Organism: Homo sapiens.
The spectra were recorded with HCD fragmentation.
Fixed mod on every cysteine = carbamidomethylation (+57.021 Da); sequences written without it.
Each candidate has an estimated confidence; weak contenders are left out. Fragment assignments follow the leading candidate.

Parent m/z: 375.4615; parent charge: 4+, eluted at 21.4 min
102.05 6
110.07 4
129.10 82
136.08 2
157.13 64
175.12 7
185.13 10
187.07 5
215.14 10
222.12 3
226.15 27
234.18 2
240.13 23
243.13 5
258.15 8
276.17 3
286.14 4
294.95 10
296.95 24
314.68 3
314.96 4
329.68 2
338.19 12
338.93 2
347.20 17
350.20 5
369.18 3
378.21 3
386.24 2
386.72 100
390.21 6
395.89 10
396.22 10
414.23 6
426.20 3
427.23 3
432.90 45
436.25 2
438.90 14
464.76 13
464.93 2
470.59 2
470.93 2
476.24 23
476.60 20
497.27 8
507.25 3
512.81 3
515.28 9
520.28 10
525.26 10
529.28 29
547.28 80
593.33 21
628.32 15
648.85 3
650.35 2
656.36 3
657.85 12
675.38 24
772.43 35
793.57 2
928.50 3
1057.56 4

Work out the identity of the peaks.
{"y1 +R": 175.12, "y2 +T": 276.17, "y3 +A": 347.20, "y4 +E": 476.24, "y5 +A": 547.28, "y6 +K": 675.38, "y6 2+": 338.19, "y7 +P": 772.43, "y7 2+": 386.72, "y7 3+": 258.15, "y8 2+ +V": 436.25, "y9 2+ +G": 464.76, "y10 +E": 1057.56, "y10 2+": 529.28, "y11 2+ +K": 593.33, "y11 3+": 395.89, "y12 2+ +E": 657.85, "y12 3+": 438.90, "y13 3+ +L": 476.60, "b2 +AL": 185.13, "b6": 628.32, "y6-NH3 2+": 329.68, "y7-NH3 2+": 378.21, "y10-H2O 2+": 520.28, "y12-H2O 2+": 648.85, "a2": 157.13, "internal-EG": 187.07, "internal-LE-CO": 215.14, "internal-PK": 226.15, "internal-LE": 243.13, "internal-EGV": 286.14, "internal-KEGV": 414.23, "internal-PKAEA": 497.27, "immonium E": 102.05, "y11 3+ isotope": 396.22}

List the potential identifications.
1) ALEKEGVPKAEATR 99%